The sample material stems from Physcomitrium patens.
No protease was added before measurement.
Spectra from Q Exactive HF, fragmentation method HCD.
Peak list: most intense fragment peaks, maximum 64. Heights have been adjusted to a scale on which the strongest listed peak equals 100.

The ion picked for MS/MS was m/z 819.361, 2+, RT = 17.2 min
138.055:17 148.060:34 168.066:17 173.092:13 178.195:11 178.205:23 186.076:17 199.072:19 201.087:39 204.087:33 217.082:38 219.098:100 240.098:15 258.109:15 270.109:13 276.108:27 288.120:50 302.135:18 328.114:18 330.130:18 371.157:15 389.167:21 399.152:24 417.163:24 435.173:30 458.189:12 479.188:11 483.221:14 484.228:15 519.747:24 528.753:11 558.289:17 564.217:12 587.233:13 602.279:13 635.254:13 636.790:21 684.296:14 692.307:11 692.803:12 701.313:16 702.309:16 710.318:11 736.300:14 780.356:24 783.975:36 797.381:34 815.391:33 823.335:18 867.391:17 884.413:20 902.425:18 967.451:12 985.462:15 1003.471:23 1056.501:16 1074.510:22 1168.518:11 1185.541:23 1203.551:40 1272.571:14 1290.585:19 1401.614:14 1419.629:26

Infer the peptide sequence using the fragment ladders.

Converting the precursor at m/z 819.361 (2+) to neutral mass gives 1636.707 Da.

y ladder, read from the C-terminal end, beginning with water plus a proton (19.018):
y1 148.060: +129.042 = E
y2 219.098: +71.038 = A
y4 435.173: +216.075 = tentatively C + L/I, or D + T, or E + S, order unknown
y5 564.217: +129.044 = E
y6 635.254: +71.037 = A
y7 736.300: +101.046 = T
y8 823.335: +87.035 = S
From the final y ion to the whole peptide (MH+): 814.38 = a gap, not read here

The b ladder begins at 1.007 (a proton) and is read from the N-terminus:
b2 258.109: +257.102 = tentatively A + W, or E + Q, order unknown
b(n) 702.309: +444.200 = a gap, not read here
b(n) 815.391: +113.082 = L/I
b(n) 902.425: +87.034 = S
b(n) 1003.471: +101.046 = T
b(n) 1074.510: +71.039 = A
b(n) 1203.551: +129.041 = E
b(n) 1290.585: +87.034 = S
b(n) 1419.629: +129.044 = E
From: last b ion; to: whole peptide (MH+ - H2O); difference: 200.08 = tentatively A + E, or C + P, order unknown

These steps get as far as [gap 257.102][gap 444.200]LSTAESEAE, leaving the gaps open. Read L as L or I.

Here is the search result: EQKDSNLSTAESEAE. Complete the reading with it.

- EQ: calculated 257.101, observed 257.102
- KDSN: calculated 444.197, observed 444.200
Whole peptide: calculated 1636.706 Da, measured 1636.707.

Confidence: confident, 99%
Assignments:
y1	148.06
y2	219.10
y4	435.17
y5	564.22
y6	635.25
y7	736.30
y8	823.34
b2	258.11
b6	702.31
b7	815.39
b8	902.43
b9	1003.47
b10	1074.51
b11	1203.55
b11^2	602.28
b12	1290.59
b13	1419.63
b13^2	710.32
y2-18	201.09
y3-18	330.13
y4-18	417.16
b2-18	240.10
b4-18	483.22
b6-18	684.30
b7-18	797.38
b8-18	884.41
b9-18	985.46
b10-18	1056.50
b10-18^2	528.75
b11-18	1185.54
b12-18	1272.57
b12-18^2	636.79
b13-18	1401.61
b13-18^2	701.31
internal-TA	173.09
internal-ES-18	199.07
internal-ES	217.08
internal-AES-18	270.11
internal-AES	288.12
internal-TAE	302.14
internal-STAE	389.17